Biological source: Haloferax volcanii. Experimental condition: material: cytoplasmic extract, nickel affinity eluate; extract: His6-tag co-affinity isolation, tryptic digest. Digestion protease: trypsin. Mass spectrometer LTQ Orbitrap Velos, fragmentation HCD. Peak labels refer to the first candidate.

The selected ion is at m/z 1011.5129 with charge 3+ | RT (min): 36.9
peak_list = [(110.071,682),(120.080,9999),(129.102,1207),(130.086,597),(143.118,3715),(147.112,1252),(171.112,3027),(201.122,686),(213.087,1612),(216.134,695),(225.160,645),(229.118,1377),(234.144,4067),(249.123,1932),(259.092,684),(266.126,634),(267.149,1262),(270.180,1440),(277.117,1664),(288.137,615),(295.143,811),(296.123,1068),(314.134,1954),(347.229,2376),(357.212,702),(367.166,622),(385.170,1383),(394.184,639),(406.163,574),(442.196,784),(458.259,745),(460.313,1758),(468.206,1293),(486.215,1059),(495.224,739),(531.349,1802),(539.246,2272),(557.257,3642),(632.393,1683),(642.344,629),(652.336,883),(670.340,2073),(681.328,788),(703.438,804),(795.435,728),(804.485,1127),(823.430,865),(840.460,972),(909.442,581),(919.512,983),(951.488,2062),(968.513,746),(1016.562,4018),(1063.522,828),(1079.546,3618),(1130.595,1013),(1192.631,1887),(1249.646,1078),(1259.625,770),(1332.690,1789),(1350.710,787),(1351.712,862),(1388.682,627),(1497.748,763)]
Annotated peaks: 120.080 (F immonium), 234.144 (y2), 1016.562 (y10), 143.118 (a2), 557.257 (internal-PDTATA), 1079.546 (b10), 171.112 (b2), 347.229 (y3), 951.488 (b9), 314.134 (internal-PDT), 249.123 (internal-TF), 1192.631 (b11), 531.349 (y5), 1332.690 (b13-H2O), 460.313 (y4), 632.393 (y6), 277.117 (internal-FE), 213.087 (internal-PD), 270.180 (b3), 385.170 (internal-PDTA), 229.118 (internal-VE), 267.149 (internal-FF-CO), 147.112 (y1), 129.102 (y1-H2O), 804.485 (y8), 1249.646 (b12), 296.123 (internal-PDT-H2O), 486.215 (internal-PDTAT), 1130.595 (y11), 919.512 (y9), 823.430 (b8), 1351.712 (b13 M+1), 295.143 (internal-FF), 703.438 (y7), 1350.710 (b13), 1497.748 (b14), 795.435 (a8), 357.212 (internal-ATAI), 216.134 (y2-H2O), 201.122 (internal-VT), 259.092 (internal-EE), 110.071 (H immonium), 394.184 (internal-HQQ), 266.126 (internal-HQ), 1388.682 (y13), 130.086 (y1-NH3), 406.163 (internal-FEE)
Top candidate: GIVESVTHQQLGTFFEENPDTATAIISK - high
Formula: C134H210N34O46; Calculated mass: 3031.5138 Da; Mass error: +1.0 ppm; Explained intensity: 83%; Bonds covered: 21 of 27; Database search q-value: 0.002; Protein match: DNA gyrase subunit B (gyrB, D4GZ01); Location: 352-379; Protein's organism: Haloferax volcanii; Precursor neutral mass: 3031.517 Da; Residues whose order the peaks leave open: G1-I2, E4-H8